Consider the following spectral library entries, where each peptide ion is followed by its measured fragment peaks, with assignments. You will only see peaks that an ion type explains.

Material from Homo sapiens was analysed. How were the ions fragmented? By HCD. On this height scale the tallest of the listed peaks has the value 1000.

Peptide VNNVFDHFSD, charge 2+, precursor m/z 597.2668
(214.119, 1000) b2
(110.072, 702) immonium H
(120.081, 649) immonium F
(328.162, 580) b3
(400.162, 560) int(FDH)
(767.299, 502) y6
(186.124, 330) a2
(505.205, 318) y4
(197.092, 312) b2-NH3
(980.410, 295) y8
(229.094, 238) int(NN)
(285.135, 215) int(HF)
(620.232, 209) y5
(253.093, 208) int(DH)
(311.135, 201) b3-NH3
(547.229, 187) int(FDHF)
(866.369, 172) y7
(1094.454, 169) y9
(221.077, 153) y2
(134.045, 121) y1
(487.192, 113) y4-H2O
(1077.422, 104) y9-NH3
(257.141, 93) int(HF-CO)
(963.381, 91) y8-NH3
(749.286, 83) y6-H2O
(499.226, 77) int(VFDH)
(235.108, 72) int(FS)
(372.166, 65) int(HFS)
Match probability: 0.99

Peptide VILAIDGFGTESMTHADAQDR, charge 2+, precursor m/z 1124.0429
(397.281, 1000) b4
(812.355, 888) y15 2+ isotope
(326.243, 796) b3
(213.160, 791) b2
(489.242, 791) y4
(1418.597, 734) y13
(1622.689, 543) y15
(1737.716, 515) y16
(811.847, 509) y15 2+
(675.305, 455) y6
(1131.484, 447) y10
(913.412, 399) y8
(185.165, 391) a2
(604.266, 355) y5
(175.119, 308) y1
(1115.538, 307) parent-H2O 2+ isotope
(1017.962, 268) y19 2+
(961.421, 266) y18 2+
(1361.577, 238) y12
(369.286, 234) a4
(298.212, 228) int(ILA)
(1260.530, 211) y11
(925.904, 204) y17 2+
(1044.452, 194) y9
(1115.036, 189) parent-H2O 2+
(1565.659, 175) y14
(413.240, 171) int(LAID)
(1850.804, 166) y17
(185.129, 166) int(LA)
(869.360, 159) y16 2+
(510.365, 158) b5
(418.204, 125) y3
(625.391, 123) b6
(290.146, 102) y2
(1009.455, 91) y19-NH3 2+
(1921.848, 86) y18
(1758.839, 84) b17
(1400.574, 77) y13-H2O
(411.296, 77) int(ILAI)
(829.478, 73) b8
(1720.704, 73) y16-H2O isotope
(682.416, 66) b7
(709.801, 64) y13 2+
(482.368, 63) a5
(227.175, 60) int(IL)
(1008.960, 59) y19-H2O 2+
(783.343, 58) y14 2+
(1719.708, 57) y16-H2O
Match probability: 0.99

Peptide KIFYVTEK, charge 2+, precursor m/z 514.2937
(786.402, 1000) y6
(129.102, 859) y1-H2O
(899.486, 439) y7
(377.203, 298) y3
(639.334, 196) y5
(505.782, 168) parent-NH3 2+
(476.272, 149) y4
(147.113, 132) y1
(311.138, 106) int(FY)
(258.145, 77) y2-H2O
(276.155, 77) y2
(130.086, 71) y1-NH3
(424.221, 63) int(IFY)
(242.186, 58) b2
(225.160, 56) b2-NH3
(283.143, 54) int(FY-CO)
(261.159, 53) int(IF)
(136.076, 51) immonium Y
(410.208, 51) int(FYV)
(881.479, 50) b7
(768.391, 47) y6-H2O
(201.123, 41) int(VT)
(224.176, 41) b2-H2O
(214.191, 40) a2
(651.384, 36) b5
(511.255, 35) int(FYVT)
(458.261, 26) y4-H2O
(364.186, 26) int(YVT)
(389.255, 26) b3
(120.081, 25) immonium F
(552.316, 24) b4
(623.391, 23) a5
(371.243, 23) b3-H2O
(505.292, 22) parent-H2O 2+
(231.098, 22) int(TE)
(213.087, 21) int(TE-H2O)
(359.192, 21) y3-H2O
(346.176, 19) int(YVT-H2O)
(734.423, 18) b6-H2O
(263.139, 18) int(YV)
(233.165, 18) int(IF-CO)
(361.262, 18) a3
(535.293, 11) b4-NH3
(524.323, 10) a4
(372.229, 10) b3-NH3
Match probability: 0.99

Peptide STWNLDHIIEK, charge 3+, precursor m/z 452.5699
(159.092, 1000) immonium W
(161.092, 423) a2
(575.799, 329) y9-NH3 2+
(754.409, 272) y6
(189.087, 264) b2
(147.113, 245) y1
(129.102, 228) y1-H2O
(130.086, 215) y1-NH3
(366.177, 212) int(LDH)
(867.492, 211) y7
(258.145, 207) y2-H2O
(389.239, 203) y3
(491.271, 188) y8 2+
(981.534, 188) y8
(639.384, 174) y5
(276.156, 145) y2
(301.129, 138) int(WN)
(584.312, 137) y9 2+
(502.324, 136) y4
(200.140, 131) int(NL-CO)
(110.072, 127) immonium H
(479.261, 126) int(LDHI)
(260.139, 114) int(TW-CO)
(253.093, 102) int(DH)
(482.760, 76) y8-NH3 2+
(434.250, 72) y7 2+
(288.134, 69) int(TW)
(320.196, 63) y5 2+
(251.150, 62) int(HI)
(270.123, 56) int(TW-H2O)
(446.899, 50) parent-NH3 3+
(377.708, 50) y6 2+
(223.155, 48) int(HI-CO)
(964.512, 46) y8-NH3
(228.134, 44) int(NL)
(446.567, 42) parent-H2O 3+
Match probability: 0.99